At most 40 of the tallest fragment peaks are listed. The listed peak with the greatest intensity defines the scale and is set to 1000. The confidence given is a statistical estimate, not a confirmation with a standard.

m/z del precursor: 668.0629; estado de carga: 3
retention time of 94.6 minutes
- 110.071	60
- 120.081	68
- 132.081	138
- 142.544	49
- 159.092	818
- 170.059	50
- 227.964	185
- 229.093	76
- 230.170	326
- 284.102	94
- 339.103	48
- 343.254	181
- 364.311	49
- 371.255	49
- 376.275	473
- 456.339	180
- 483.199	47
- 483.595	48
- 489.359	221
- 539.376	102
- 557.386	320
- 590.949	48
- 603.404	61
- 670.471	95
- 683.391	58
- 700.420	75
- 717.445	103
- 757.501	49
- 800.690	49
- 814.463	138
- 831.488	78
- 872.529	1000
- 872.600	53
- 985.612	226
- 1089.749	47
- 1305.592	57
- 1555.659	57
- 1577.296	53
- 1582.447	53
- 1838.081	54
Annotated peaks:
376.275 → y1 +K(tmt)
489.359 → y2 +L
603.404 → y3 +N
717.445 → y4 +N
831.488 → y5 +N
343.254 → b1 +(tmt)-I
456.339 → b2 +L
557.386 → b3 +T
670.471 → b4 +I
757.501 → b5 +S
872.529 → b6 +D
985.612 → b7 +L
700.420 → y4-NH3
814.463 → y5-NH3
539.376 → b3-H2O
229.093 → int. NN
159.092 → imm(W)
230.170 → tag ion
Peptide: (tmt)-ILTISDLWNNNLK(tmt)
Assignment confidence: 0.99
Molecular formula: C86[13C]8H154N20[15N]2O25 | Calculated mass: 2001.1665 Da | Explained intensity: 76% | Backbone bonds with an ion: 12 of 12 | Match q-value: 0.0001 | Observed mass: 2001.167 Da

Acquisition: Species of origin: Drosophila melanogaster. The sample: material: embryos; time: 18-24 h after egg laying; extract: anti-HA immunoprecipitation; mixed conditions: BRWD3-HA IP and Oregon-R control IP, 3 replicates each. Digestion of the proteins employed trypsin. MS instrument: Orbitrap Fusion | fragmentation: HCD.